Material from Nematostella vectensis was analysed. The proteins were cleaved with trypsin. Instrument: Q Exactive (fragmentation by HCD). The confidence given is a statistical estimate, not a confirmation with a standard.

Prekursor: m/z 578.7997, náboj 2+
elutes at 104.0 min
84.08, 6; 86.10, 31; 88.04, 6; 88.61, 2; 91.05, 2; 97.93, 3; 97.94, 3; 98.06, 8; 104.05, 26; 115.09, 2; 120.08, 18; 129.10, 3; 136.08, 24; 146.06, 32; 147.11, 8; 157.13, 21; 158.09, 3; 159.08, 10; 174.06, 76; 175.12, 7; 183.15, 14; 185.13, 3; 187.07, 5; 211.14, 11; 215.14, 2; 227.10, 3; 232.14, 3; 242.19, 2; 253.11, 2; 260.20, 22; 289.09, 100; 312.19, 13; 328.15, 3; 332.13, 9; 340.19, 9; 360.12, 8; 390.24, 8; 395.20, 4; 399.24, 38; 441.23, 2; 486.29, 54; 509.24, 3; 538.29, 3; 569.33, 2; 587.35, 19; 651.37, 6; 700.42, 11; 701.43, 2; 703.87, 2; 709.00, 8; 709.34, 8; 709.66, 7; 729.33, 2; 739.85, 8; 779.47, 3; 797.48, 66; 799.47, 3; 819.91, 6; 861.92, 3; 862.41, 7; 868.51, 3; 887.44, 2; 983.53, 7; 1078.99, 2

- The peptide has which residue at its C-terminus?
  K (lysine).

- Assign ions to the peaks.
  147.11 -> y1 +K; 260.20 -> y2 +L; 486.29 -> y4 +PE; 700.42 -> y6 +LT; 797.48 -> y7 +P; 399.24 -> y7++; 868.51 -> y8 +A; 983.53 -> y9 +D; 174.06 -> b1 +[+42.0106]-M; 289.09 -> b2 +D; 360.12 -> b3 +A; 129.10 -> y1-H2O; 242.19 -> y2-H2O; 569.33 -> y5-H2O; 779.47 -> y7-H2O; 390.24 -> y7-H2O++; 146.06 -> a1; 332.13 -> a3; 159.08 -> int DA-CO; 183.15 -> int PL-CO; 187.07 -> int DA; 211.14 -> int PL; 215.14 -> int LT; 227.10 -> int PE; 312.19 -> int PLT; 340.19 -> int PEL; 441.23 -> int LTPE; 538.29 -> int PLTPE; 651.37 -> int PLTPEL; 84.08 -> imm(K-NH3); 86.10 -> imm(L/I); 88.04 -> imm(D); 104.05 -> imm(M)

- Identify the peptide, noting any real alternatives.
  * [+42.0106]-MDAPLTPELK [very high, 99%]

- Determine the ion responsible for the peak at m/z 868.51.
  m/z 868.51 corresponds to y8, i.e. the last 8 residues (APLTPELK), charge 1+.